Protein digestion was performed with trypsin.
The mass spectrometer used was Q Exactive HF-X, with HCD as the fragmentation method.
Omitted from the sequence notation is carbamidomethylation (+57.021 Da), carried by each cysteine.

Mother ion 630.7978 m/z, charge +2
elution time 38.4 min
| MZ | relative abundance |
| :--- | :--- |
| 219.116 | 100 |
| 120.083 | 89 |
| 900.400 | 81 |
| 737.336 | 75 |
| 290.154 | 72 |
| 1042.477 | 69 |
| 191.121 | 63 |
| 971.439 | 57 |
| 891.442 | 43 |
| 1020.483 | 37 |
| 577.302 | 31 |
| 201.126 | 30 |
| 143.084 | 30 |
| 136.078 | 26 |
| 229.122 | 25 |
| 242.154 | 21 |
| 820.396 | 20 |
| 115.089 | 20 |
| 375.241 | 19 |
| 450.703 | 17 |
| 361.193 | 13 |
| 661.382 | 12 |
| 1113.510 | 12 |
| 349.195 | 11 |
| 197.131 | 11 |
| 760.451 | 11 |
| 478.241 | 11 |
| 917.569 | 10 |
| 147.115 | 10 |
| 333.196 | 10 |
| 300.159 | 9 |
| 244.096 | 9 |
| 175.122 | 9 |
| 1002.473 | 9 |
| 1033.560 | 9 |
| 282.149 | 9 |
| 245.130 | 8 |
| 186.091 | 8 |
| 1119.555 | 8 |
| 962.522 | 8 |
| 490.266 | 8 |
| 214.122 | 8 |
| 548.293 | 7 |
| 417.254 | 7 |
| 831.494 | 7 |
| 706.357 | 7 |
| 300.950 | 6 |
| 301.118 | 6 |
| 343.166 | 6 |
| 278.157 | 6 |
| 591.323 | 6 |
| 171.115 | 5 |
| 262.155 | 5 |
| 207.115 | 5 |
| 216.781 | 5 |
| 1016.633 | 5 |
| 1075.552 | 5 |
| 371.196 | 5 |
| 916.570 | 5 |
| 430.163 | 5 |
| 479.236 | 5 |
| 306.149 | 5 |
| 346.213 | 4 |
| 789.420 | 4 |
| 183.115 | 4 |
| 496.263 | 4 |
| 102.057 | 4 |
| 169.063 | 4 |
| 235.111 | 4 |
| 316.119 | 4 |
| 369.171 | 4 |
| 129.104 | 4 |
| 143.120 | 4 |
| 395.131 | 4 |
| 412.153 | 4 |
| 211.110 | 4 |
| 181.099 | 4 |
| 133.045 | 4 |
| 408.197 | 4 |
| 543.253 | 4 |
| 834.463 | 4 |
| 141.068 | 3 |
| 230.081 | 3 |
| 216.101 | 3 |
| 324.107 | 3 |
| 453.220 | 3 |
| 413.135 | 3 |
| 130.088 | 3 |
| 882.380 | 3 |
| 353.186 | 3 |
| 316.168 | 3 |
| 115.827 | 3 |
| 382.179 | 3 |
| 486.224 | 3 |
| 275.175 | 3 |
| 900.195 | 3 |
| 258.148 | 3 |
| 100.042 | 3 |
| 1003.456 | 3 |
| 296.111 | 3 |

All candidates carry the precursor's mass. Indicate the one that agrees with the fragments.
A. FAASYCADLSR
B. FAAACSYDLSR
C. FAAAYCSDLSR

FAAAYCSDLSR, choice C. Matched fragment ions of the b and y series: 10 for A, 13 for B and 16 for C.

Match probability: 99%
Assignments:
120.083  immonium F
133.045  immonium C(cam)
136.078  immonium Y
175.122  y1
183.115  internal LS-H2O
191.121  a2
201.126  internal LS
207.115  internal AY-CO
214.122  internal AAA
219.116  b2
229.122  internal DL
235.111  internal AY
245.130  y2-NH3
262.155  y2
290.154  b3
296.111  internal YC-CO
306.149  internal AAY
324.107  internal YC
333.196  a4
361.193  b4
369.171  y6^2+
375.241  y3
450.703  y7^2+
486.224  y8^2+
490.266  y4
577.302  y5
737.336  y6
900.400  y7
971.439  y8
1042.477  y9
1113.510  y10
Likely also present: AAVEANDIEAMK [z=2] - b2 143.084, y1 147.115, b3 242.154, y2 278.157, y3 349.195, b4 371.196, y4 478.241, y5 591.323, y6 706.357, y7 820.396, y8 891.442, y9 1020.483, y10 1119.555